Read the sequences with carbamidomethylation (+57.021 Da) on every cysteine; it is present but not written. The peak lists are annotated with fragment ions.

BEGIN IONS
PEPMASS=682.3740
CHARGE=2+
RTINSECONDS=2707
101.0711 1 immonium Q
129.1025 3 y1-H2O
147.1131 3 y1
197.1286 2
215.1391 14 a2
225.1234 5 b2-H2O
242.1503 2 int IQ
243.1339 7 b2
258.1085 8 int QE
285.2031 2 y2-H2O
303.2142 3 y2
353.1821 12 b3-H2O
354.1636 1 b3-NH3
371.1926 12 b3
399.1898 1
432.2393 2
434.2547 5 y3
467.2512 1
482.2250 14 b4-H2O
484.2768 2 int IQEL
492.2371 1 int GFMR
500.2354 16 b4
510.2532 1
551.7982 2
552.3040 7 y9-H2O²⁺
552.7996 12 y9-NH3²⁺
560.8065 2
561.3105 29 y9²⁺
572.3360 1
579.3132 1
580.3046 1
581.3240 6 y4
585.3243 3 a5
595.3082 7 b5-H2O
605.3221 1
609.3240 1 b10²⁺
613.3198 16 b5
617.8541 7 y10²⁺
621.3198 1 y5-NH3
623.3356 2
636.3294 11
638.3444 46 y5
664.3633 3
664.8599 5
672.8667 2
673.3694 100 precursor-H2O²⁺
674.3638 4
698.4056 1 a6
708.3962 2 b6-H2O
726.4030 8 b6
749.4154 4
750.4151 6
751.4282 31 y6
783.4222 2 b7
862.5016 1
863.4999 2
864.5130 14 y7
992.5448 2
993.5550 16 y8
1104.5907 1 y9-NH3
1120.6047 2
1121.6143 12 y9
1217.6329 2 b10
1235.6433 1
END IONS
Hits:
- EIQELLGFMRK | 99%
Mods: none
Monoisotopic mass: 1362.7330 Da
Error: +0.4 ppm
Intensity explained: 88%
Backbone bonds with an ion: 10 of 10
Stretches of unproven order: none

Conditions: Method used for fragmentation: HCD. The sample consists of synthetic peptides.